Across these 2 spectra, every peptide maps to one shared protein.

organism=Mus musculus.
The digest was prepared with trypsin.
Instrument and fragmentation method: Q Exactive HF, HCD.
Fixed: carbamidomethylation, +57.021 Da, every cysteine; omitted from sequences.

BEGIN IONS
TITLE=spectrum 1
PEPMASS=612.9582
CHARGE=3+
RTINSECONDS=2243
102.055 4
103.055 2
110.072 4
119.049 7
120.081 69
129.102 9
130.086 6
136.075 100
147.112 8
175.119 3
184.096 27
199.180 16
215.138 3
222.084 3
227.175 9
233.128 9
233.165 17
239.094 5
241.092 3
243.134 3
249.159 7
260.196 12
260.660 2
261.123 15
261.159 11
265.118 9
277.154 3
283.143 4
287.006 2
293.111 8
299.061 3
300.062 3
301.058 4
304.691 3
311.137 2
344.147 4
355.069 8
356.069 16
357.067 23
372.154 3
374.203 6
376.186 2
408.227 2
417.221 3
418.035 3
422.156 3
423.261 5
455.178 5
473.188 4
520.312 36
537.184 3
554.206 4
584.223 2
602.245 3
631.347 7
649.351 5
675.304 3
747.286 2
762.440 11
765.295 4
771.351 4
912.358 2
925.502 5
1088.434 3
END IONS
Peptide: YEEDK[Succinyl]FYLEPYLK
Certainty: almost certain, 99%
Matched peaks: 147.112 y1 +K, 260.196 y2 +L, 423.261 y3 +Y, 520.312 y4 +P, 260.660 y4^2, 649.351 y5 +E, 762.440 y6 +L, 925.502 y7 +Y, 293.111 b2 +YE, 422.156 b3 +E, 537.184 b4 +D, 765.295 b5 +K[Succinyl], 912.358 b6 +F, 129.102 y1-H2O, 130.086 y1-NH3, 631.347 y5-H2O, 747.286 b5-H2O, 265.118 a2, 215.138 internal-LE-CO, 233.128 internal-PY-CO, 243.134 internal-LE, 249.159 internal-YL-CO, 261.123 internal-PY, 277.154 internal-YL, 283.143 internal-FY-CO, 311.137 internal-FY, 344.147 internal-DK[Succinyl], 376.186 internal-K[Succinyl]F, 455.178 internal-EDK[Succinyl]-H2O, 473.188 internal-EDK[Succinyl], 102.055 E immonium, 120.081 F immonium, 136.075 Y immonium

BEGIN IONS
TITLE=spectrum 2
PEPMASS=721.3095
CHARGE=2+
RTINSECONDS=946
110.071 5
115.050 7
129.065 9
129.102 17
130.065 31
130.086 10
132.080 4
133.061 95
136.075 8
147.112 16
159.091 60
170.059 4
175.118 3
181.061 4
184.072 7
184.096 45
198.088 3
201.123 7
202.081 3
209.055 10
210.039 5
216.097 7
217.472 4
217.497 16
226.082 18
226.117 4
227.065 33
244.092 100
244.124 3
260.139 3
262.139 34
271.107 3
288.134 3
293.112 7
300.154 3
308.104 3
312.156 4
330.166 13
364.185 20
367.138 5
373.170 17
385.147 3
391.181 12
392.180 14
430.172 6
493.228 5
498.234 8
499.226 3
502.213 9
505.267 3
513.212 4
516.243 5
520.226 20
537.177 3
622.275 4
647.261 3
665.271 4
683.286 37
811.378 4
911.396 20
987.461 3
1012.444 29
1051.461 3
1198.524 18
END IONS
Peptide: DQWTK[Succinyl]YEEDK
Certainty: almost certain, 99%
Matched peaks: 147.112 y1 +K, 262.139 y2 +D, 391.181 y3 +E, 520.226 y4 +E, 683.286 y5 +Y, 911.396 y6 +K[Succinyl], 1012.444 y7 +T, 1198.524 y8 +W, 244.092 b2 +DQ, 430.172 b3 +W, 129.102 y1-H2O, 130.086 y1-NH3, 373.170 y3-H2O, 502.213 y4-H2O, 665.271 y5-H2O, 226.082 b2-H2O, 227.065 b2-NH3, 513.212 b4-H2O, 216.097 a2, 260.139 internal-WT-CO, 288.134 internal-WT, 293.112 internal-YE, 312.156 internal-TK[Succinyl]-H2O, 330.166 internal-TK[Succinyl], 364.185 internal-K[Succinyl]Y-CO, 392.180 internal-K[Succinyl]Y, 493.228 internal-TK[Succinyl]Y, 498.234 internal-WTK[Succinyl]-H2O, 516.243 internal-WTK[Succinyl], 622.275 internal-TK[Succinyl]YE, 136.075 Y immonium, 159.091 W immonium

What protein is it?
Cytochrome b-c1 complex subunit 7 (Uqcrb, Q9D855).

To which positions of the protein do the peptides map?
DQWTKYEEDK (79-88), YEEDKFYLEPYLK (84-96).

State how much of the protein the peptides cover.
The covered part amounts to 18 of 111 residues (16%).